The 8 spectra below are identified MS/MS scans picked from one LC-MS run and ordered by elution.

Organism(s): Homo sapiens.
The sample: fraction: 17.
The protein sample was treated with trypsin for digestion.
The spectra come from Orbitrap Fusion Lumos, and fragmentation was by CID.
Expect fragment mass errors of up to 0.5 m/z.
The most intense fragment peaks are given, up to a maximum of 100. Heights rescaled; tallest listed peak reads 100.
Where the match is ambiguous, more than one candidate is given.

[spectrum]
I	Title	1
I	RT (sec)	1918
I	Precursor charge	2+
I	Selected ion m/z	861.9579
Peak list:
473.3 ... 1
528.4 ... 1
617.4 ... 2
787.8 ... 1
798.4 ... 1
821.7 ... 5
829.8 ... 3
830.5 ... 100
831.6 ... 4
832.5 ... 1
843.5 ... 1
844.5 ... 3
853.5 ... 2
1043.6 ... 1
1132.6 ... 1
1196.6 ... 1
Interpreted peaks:
m/z 473.3: y2
m/z 617.4: y4
Rank 1: [TMT6plex]-QGISSM[Oxidation]QESGPK[TMT6plex] 0.90
Precursor mass error: -0.7 ppm
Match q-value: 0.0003
Taxon: Homo sapiens
Residues the ladder does not order: Q1-E8, S9-G10, P11-K12

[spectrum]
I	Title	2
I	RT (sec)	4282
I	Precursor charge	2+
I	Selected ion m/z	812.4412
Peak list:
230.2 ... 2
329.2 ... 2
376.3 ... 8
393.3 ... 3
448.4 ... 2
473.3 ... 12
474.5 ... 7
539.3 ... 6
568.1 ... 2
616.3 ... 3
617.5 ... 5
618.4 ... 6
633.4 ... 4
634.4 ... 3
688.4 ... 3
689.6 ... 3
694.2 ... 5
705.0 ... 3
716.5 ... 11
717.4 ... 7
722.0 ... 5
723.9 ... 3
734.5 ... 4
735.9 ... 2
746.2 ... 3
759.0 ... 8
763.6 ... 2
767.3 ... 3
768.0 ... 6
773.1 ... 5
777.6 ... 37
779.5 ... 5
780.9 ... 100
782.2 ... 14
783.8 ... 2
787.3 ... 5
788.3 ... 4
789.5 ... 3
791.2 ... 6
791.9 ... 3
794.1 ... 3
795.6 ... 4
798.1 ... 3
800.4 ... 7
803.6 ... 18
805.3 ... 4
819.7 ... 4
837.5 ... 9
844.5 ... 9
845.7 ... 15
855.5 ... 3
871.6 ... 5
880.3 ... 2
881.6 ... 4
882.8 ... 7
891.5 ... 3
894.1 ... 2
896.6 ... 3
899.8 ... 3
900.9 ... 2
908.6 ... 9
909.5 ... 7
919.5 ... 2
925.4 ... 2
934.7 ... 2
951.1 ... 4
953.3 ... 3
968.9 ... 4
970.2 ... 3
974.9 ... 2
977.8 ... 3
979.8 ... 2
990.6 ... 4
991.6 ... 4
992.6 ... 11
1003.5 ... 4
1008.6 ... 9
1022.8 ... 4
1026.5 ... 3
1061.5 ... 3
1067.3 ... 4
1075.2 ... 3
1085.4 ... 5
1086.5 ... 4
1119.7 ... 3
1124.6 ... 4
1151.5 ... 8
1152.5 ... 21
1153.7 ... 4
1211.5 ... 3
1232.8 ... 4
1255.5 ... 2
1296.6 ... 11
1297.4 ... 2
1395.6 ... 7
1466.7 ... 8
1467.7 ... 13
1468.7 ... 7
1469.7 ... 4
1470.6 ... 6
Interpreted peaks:
m/z 376.3: y1
m/z 473.3: y2
m/z 633.4: y3
m/z 908.6: y5
m/z 329.2: b1
m/z 617.5: b4
m/z 716.5: b5
m/z 844.5: b6
m/z 991.6: b7
m/z 1151.5: b8
m/z 891.5: y5-NH3
m/z 990.6: y6-NH3
m/z 803.6: p-H2O++
Rank 1: [TMT6plex]-VGC[Carbamidomethyl]AVQFC[Carbamidomethyl]PK[TMT6plex] 0.90
Precursor mass error: -0.0 ppm
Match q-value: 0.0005
Taxon: Homo sapiens
Residues the ladder does not order: G2-A4

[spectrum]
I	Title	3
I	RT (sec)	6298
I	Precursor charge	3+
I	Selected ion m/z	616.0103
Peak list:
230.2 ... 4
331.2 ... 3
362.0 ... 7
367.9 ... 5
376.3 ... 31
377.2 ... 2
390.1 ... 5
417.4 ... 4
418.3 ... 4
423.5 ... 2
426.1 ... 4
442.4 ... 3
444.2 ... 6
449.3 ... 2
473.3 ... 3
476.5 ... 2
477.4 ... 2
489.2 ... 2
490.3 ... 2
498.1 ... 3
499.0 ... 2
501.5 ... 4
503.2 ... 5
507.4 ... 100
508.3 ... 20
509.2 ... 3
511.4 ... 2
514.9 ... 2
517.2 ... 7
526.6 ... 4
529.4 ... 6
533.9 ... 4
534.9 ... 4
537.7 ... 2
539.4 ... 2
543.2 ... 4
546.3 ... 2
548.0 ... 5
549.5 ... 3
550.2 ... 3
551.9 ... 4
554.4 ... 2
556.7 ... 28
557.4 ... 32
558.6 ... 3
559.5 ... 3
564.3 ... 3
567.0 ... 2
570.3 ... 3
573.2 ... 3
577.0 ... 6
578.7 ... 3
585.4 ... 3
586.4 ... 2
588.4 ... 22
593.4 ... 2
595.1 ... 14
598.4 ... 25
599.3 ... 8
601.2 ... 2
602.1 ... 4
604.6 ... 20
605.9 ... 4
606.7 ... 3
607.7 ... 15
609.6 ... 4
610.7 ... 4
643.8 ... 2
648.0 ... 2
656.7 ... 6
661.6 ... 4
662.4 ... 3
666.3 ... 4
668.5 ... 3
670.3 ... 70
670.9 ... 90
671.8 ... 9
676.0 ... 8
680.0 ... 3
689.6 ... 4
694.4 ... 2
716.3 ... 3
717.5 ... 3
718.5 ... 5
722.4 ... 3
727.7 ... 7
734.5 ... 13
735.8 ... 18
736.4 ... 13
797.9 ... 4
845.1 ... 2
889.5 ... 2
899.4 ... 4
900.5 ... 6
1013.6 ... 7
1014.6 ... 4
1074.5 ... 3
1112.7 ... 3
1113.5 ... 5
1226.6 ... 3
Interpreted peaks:
m/z 376.3: y1
m/z 507.4: y2
m/z 734.5: y4
m/z 417.4: y5++
m/z 900.5: b5
m/z 1013.6: b6
m/z 1112.7: b7
m/z 556.7: b7++
m/z 670.3: b9++
m/z 735.8: b10++
m/z 717.5: y4-NH3
m/z 377.2: y1 M+1
m/z 508.3: y2 M+1
m/z 1014.6: b6 M+1
Rank 1: [TMT6plex]-YYQTDLVNIMK[TMT6plex] 0.99
Precursor mass error: -1.2 ppm
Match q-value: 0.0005
Taxon: Homo sapiens
Residues the ladder does not order: Y1-D5, N8-I9

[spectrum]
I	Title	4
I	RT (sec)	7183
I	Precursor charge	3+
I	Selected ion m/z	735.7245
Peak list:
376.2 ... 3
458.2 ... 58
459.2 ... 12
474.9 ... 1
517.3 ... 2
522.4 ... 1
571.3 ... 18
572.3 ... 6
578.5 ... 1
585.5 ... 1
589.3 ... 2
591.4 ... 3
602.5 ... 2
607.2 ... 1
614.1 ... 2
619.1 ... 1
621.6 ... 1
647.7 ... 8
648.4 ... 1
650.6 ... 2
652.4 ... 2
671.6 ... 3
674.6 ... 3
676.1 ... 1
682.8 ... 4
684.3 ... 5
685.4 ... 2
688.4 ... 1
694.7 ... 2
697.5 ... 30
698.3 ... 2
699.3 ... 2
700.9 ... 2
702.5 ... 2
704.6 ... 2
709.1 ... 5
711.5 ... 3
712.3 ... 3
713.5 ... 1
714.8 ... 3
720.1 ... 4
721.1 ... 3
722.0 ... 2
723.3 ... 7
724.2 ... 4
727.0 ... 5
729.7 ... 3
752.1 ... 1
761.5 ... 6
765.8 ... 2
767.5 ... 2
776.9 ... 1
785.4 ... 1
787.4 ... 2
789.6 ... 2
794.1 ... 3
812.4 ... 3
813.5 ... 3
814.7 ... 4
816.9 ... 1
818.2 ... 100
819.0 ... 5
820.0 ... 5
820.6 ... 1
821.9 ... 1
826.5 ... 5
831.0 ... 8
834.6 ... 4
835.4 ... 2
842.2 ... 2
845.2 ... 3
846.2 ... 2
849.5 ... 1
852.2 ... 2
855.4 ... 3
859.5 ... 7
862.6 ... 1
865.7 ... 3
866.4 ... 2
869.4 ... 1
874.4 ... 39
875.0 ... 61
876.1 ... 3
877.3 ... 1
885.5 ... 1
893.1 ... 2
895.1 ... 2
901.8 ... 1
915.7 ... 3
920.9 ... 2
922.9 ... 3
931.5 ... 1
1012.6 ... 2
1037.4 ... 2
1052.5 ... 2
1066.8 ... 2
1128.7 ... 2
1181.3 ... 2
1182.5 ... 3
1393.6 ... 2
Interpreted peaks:
m/z 458.2: y4
m/z 571.3: y5
m/z 684.3: y6
m/z 812.4: y7
m/z 723.3: y12++
m/z 1052.5: b8
m/z 591.4: b9++
m/z 647.7: b10++
m/z 1393.6: b11
m/z 697.5: b11++
m/z 761.5: b12++
m/z 818.2: b13++
m/z 874.4: b14++
m/z 459.2: y4 M+1
m/z 572.3: y5 M+1
m/z 685.4: y6 M+1
Rank 1: [TMT6plex]-DSAVASEYELVQLLPGER 0.99
Precursor mass error: -0.5 ppm
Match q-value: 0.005
Taxon: Homo sapiens
Residues the ladder does not order: D1-S6, E7-Y8, P15-R18

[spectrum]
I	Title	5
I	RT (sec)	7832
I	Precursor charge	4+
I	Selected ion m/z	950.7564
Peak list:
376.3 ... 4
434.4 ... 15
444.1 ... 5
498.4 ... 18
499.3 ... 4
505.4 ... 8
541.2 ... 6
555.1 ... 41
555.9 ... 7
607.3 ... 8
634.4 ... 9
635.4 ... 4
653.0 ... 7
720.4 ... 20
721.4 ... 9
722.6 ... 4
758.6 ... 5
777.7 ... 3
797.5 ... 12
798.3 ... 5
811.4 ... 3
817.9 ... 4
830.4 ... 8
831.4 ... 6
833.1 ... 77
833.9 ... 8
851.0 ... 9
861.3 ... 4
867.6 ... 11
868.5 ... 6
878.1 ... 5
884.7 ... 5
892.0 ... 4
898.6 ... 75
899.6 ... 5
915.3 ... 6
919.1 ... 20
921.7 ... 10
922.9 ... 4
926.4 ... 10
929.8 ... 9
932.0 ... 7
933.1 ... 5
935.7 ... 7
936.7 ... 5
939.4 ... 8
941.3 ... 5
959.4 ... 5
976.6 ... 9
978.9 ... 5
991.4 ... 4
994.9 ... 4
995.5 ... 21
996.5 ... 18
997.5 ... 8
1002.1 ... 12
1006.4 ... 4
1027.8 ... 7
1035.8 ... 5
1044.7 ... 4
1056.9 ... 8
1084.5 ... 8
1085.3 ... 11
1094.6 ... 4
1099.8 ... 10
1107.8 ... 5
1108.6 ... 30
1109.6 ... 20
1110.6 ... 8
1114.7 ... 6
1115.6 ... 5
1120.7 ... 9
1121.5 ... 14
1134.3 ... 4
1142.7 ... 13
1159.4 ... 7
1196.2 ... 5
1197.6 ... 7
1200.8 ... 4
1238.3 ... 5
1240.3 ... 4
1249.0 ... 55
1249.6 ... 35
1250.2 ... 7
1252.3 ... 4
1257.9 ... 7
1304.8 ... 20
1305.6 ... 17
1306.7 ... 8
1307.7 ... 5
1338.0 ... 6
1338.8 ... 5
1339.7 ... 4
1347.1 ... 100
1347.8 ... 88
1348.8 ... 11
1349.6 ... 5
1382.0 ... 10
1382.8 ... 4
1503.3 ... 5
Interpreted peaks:
m/z 376.3: y1
m/z 505.4: y2
m/z 634.4: y3
m/z 797.5: y4
m/z 926.4: y5
m/z 1249.0: y17++
m/z 833.1: y17+++
m/z 1347.1: y19++
m/z 898.6: y19+++
m/z 607.3: b3
m/z 720.4: b4
m/z 867.6: b5
m/z 434.4: b5++
m/z 995.5: b6
m/z 498.4: b6++
m/z 1108.6: b7
m/z 555.1: b7++
m/z 1304.8: b9
m/z 635.4: y3 M+1
m/z 721.4: b4 M+1
m/z 798.3: y4 M+1
m/z 868.5: b5 M+1
m/z 1109.6: b7 M+1
m/z 1305.6: b9 M+1
Rank 1: [TMT6plex]-VDYIM[Oxidation]QLPVPM[Oxidation]DAALNK[TMT6plex]EELLEYEEK[TMT6plex] 0.99
Precursor mass error: +1.2 ppm
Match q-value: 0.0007
Taxon: Homo sapiens
Residues the ladder does not order: V1-Y3, P8-V9, P10-L21

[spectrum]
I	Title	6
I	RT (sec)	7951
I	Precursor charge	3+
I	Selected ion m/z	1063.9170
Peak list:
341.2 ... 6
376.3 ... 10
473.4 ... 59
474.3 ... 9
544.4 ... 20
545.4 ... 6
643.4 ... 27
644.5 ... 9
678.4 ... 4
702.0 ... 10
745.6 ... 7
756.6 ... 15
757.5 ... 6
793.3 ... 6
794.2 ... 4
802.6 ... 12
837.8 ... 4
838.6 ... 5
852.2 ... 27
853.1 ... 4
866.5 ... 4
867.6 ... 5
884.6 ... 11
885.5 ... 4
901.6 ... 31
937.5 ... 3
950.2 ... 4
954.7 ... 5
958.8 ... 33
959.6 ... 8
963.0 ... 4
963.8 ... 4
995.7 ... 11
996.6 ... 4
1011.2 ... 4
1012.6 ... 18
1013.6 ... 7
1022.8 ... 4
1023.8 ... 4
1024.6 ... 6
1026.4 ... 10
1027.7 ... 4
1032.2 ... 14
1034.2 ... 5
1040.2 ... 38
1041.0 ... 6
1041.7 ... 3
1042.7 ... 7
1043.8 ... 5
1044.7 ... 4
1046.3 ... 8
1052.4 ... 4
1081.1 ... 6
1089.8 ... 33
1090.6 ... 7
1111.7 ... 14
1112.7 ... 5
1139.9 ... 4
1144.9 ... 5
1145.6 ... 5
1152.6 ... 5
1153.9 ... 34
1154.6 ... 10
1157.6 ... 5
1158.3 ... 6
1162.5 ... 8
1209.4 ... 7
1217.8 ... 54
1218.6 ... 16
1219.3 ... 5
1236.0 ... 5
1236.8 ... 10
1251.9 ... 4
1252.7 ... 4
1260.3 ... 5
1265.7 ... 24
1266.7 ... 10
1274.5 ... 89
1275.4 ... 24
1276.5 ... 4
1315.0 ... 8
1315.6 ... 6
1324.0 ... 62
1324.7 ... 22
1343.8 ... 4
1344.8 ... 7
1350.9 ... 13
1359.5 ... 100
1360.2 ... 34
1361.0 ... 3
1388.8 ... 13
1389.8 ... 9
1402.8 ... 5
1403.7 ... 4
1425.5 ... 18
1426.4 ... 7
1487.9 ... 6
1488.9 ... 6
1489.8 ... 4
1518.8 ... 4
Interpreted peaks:
m/z 376.3: y1
m/z 473.4: y2
m/z 544.4: y3
m/z 643.4: y4
m/z 756.6: y5
m/z 884.6: y6
m/z 1012.6: y7
m/z 1111.7: y8
m/z 1388.8: y10
m/z 1487.9: y11
m/z 963.0: y15++
m/z 678.4: b4
m/z 866.5: b6
m/z 937.5: b7
m/z 1024.6: b8
m/z 1152.6: b9
m/z 1265.7: b10
m/z 1402.8: b11
m/z 702.0: b11++
m/z 802.6: b13++
m/z 852.2: b14++
m/z 901.6: b15++
m/z 958.8: b16++
m/z 1040.2: b17++
m/z 1089.8: b18++
m/z 1153.9: b19++
m/z 1217.8: b20++
m/z 1274.5: b21++
m/z 1324.0: b22++
m/z 1359.5: b23++
m/z 867.6: y6-NH3
m/z 995.7: y7-NH3
m/z 474.3: y2 M+1
m/z 545.4: y3 M+1
m/z 644.5: y4 M+1
m/z 757.5: y5 M+1
m/z 996.6: y7-NH3 M+1
m/z 1013.6: y7 M+1
m/z 1112.7: y8 M+1
m/z 1266.7: b10 M+1
m/z 1389.8: y10 M+1
m/z 1403.7: b11 M+1
m/z 1488.9: y11 M+1
Rank 1: [TMT6plex]-ETFASTASQLHSNVVNYVQQIVAPK[TMT6plex] 0.99
Precursor mass error: +1.8 ppm
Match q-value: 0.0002
Taxon: Homo sapiens
Residues the ladder does not order: E1-A4, S5-T6, S12-N13

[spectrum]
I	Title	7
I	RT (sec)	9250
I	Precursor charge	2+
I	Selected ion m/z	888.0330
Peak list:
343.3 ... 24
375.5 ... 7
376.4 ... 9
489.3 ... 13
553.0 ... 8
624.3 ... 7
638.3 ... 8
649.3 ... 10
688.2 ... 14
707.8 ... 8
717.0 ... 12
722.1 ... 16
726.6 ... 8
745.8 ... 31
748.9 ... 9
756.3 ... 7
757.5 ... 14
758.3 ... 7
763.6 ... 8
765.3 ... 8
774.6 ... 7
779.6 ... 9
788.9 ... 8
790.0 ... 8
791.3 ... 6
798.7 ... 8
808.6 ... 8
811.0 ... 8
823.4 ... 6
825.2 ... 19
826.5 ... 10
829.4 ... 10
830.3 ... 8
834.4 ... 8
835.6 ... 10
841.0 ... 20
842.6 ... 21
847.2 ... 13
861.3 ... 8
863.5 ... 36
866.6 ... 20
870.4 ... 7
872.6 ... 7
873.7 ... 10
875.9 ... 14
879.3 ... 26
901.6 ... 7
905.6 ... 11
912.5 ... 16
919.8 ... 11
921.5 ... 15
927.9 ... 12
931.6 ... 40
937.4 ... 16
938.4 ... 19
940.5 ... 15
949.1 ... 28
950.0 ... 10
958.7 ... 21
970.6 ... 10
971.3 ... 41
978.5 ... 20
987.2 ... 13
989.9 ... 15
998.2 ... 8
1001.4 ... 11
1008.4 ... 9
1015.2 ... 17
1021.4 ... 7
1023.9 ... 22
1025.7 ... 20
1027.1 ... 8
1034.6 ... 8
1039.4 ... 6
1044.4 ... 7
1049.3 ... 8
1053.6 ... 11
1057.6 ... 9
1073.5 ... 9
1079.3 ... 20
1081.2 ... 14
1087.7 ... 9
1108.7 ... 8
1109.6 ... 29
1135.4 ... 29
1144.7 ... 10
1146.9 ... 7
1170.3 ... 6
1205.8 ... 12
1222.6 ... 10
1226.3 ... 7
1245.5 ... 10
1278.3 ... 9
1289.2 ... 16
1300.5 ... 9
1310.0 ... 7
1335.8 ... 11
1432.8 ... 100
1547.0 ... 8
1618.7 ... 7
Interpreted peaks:
m/z 376.4: y1
m/z 489.3: y2
m/z 649.3: y3
m/z 863.5: y5
m/z 978.5: y6
m/z 1109.6: y7
m/z 1222.6: y8
m/z 1335.8: y9
m/z 1432.8: y10
m/z 717.0: y10++
m/z 343.3: b1
m/z 912.5: b6
m/z 779.6: b5-H2O
m/z 1108.7: b8-H2O
m/z 879.3: p-H2O++
Rank 1: [TMT6plex]-LPLLMDTLC[Carbamidomethyl]LK[TMT6plex] 0.99
Precursor mass error: +0.7 ppm
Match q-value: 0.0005
Taxon: Homo sapiens
Residues the ladder does not order: T7-L8

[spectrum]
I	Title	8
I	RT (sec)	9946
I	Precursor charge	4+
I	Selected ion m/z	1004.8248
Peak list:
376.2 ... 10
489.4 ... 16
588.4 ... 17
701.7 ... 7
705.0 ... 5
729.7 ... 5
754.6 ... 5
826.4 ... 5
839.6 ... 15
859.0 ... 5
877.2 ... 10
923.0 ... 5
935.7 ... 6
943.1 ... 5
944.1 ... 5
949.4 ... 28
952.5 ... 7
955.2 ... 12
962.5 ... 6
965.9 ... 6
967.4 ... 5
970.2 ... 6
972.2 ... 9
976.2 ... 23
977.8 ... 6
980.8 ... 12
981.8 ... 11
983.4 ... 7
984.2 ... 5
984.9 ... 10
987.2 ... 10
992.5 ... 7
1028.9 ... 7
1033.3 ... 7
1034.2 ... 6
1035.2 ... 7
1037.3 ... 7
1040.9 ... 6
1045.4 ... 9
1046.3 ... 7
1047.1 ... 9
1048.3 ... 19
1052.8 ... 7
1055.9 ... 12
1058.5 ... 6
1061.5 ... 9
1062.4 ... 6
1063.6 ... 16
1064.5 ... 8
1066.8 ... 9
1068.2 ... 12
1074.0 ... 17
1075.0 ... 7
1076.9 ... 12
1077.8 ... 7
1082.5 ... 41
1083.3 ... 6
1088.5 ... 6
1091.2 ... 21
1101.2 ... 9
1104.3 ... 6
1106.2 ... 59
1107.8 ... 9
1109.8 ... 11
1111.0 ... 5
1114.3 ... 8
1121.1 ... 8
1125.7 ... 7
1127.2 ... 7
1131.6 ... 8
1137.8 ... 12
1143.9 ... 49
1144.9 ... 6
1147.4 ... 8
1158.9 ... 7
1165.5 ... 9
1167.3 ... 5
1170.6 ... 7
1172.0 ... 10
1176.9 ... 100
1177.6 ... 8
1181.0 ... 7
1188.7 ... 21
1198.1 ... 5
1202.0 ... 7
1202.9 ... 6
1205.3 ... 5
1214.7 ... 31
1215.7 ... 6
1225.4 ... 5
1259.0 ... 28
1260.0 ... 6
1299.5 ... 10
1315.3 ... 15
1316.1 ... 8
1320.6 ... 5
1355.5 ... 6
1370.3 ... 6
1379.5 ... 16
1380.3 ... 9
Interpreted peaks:
m/z 376.2: y1
m/z 489.4: y2
m/z 588.4: y3
m/z 701.7: y4
m/z 1137.8: b17++
m/z 1259.0: b19++
m/z 1315.3: b20++
m/z 1379.5: b21++
Rank 1: [TMT6plex]-VADNLAIQLAAVTEDK[TMT6plex]YEILQSVDDAAIVIK[TMT6plex] 0.90
Precursor mass error: -0.0 ppm
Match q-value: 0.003
Taxon: Homo sapiens
Residues the ladder does not order: V1-Y17, E18-I19, S22-A27